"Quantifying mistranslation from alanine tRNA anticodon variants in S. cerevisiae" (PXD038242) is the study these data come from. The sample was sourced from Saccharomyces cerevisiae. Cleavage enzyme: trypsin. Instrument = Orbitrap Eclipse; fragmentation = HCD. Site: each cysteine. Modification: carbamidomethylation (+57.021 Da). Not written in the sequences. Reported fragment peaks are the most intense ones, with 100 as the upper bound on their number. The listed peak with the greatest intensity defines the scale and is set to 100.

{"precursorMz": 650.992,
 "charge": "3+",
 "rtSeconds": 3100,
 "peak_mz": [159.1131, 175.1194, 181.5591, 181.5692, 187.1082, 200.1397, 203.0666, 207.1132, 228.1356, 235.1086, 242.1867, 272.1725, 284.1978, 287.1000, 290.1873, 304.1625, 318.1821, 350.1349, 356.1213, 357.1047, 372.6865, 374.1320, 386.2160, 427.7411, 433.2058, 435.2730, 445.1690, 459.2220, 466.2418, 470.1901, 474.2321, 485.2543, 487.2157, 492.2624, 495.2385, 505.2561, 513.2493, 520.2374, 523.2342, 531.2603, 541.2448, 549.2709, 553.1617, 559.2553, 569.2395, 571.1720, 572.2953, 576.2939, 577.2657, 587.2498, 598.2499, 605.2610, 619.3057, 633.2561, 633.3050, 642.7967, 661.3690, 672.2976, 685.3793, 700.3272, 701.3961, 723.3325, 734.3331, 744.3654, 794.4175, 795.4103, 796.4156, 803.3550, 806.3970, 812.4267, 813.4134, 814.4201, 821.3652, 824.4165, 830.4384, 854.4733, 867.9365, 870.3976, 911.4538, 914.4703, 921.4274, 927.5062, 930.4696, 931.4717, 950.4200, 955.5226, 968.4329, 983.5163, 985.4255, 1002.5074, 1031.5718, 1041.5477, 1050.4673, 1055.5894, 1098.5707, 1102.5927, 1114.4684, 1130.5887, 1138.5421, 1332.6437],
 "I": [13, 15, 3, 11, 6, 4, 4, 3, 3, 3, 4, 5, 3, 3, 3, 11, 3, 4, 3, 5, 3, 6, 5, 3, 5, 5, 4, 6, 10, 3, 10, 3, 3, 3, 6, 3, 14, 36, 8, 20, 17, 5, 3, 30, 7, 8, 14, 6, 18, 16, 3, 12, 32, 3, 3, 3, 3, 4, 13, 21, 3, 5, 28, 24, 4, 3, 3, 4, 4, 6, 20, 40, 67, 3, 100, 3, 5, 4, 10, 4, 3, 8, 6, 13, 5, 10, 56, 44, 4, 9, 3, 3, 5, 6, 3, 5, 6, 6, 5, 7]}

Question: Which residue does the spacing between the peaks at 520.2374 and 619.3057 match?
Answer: The difference is 99.0683, which corresponds to valine (V), residue mass 99.0684.

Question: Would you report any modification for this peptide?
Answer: Yes, record acetylation on the N-terminus and acetylation on K8.

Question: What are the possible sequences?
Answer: {"(+42.01)-SSTRPELK(+42.01)FSDVSEER": "high"}

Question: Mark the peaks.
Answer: 175.1194 (y1); 304.1625 (y2); 350.1349 (internal FSD); 433.2058 (y3); 474.2321 (b4); 492.2624 (b8++); 520.2374 (y4); 619.3057 (y5); 700.3272 (b6); 734.3331 (y6); 803.3550 (y7-H2O); 813.4134 (b7); 821.3652 (y7); 867.9365 (y14++); 911.4538 (y15++); 950.4200 (y8-H2O); 955.5226 (a8); 968.4329 (y8); 983.5163 (b8); 1102.5927 (a9); 1130.5887 (b9); 1138.5421 (y9); 1332.6437 (b11)